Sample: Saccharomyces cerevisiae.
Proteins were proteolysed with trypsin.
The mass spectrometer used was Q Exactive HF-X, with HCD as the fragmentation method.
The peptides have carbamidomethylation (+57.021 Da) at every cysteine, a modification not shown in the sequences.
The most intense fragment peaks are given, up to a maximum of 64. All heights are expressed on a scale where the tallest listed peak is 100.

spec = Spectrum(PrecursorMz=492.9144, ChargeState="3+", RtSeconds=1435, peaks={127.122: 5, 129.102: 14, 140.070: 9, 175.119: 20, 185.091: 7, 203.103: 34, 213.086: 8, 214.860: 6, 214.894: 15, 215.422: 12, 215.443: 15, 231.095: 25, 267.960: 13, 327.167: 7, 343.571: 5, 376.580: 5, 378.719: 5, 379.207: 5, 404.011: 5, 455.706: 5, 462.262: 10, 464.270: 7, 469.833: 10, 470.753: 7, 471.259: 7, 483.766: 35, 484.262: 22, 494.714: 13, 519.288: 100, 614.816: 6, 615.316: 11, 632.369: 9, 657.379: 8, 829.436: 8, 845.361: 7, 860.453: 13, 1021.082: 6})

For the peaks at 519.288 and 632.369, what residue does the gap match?
Gap: 113.081 | Match: leucine or isoleucine (L/I) | Residue mass: 113.084

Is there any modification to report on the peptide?
Nope.

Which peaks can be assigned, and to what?
175.12 y(1) +R | 462.26 y(4) +SSI | 519.29 y(5) +G | 632.37 y(6) +I | 860.45 y(8) +NN | 231.10 b(2) +TE | 845.36 b(7) | 614.82 y(11)-H2O²⁺ | 615.32 y(11)-NH3²⁺ | 213.09 b(2)-H2O | 203.10 a(2)

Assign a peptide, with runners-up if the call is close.
  TEEEKNNIGSSIR: 0.99

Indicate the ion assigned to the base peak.
m/z 519.288 represents y(5), namely the last 5 residues (GSSIR), charge 1+.

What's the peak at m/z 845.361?
That's b(7) at m/z 845.361, in other words the first 7 residues (TEEEKNN), charge 1+.